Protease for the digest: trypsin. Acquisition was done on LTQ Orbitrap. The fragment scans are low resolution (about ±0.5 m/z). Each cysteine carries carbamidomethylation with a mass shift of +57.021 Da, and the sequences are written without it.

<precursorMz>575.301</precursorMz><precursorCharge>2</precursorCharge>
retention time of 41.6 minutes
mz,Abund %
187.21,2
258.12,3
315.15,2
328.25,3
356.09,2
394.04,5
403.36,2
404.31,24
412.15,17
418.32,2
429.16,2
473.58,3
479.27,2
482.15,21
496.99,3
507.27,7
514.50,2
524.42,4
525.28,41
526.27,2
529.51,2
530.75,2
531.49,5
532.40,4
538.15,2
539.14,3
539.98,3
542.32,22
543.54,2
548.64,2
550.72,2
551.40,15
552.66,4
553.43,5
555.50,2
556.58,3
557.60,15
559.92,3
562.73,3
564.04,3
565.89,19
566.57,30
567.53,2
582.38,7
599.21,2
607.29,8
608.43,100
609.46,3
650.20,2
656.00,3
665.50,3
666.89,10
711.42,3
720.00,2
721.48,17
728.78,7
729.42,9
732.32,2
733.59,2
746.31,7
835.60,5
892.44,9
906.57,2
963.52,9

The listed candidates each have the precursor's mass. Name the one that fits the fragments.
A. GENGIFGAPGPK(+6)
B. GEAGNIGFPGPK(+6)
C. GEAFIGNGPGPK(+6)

B, GEAGNIGFPGPK(+6). b and y ions with a match: 6 for A, 16 for B and 7 for C.

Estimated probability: 99%
Ions assigned: 258.12 b3, 315.15 b4, 404.31 y4, 412.15 b5-NH3, 418.32 y8++, 429.16 b5, 524.42 b6-H2O, 525.28 b6-NH3, 526.27 b6-NH3 13C, 542.32 b6, 551.40 y5, 566.57 prec-H2O++, 582.38 b7-NH3, 599.21 b7, 608.43 y6, 609.46 y6 13C, 721.48 y7, 729.42 b8-NH3, 746.31 b8, 835.60 y8, 892.44 y9, 963.52 y10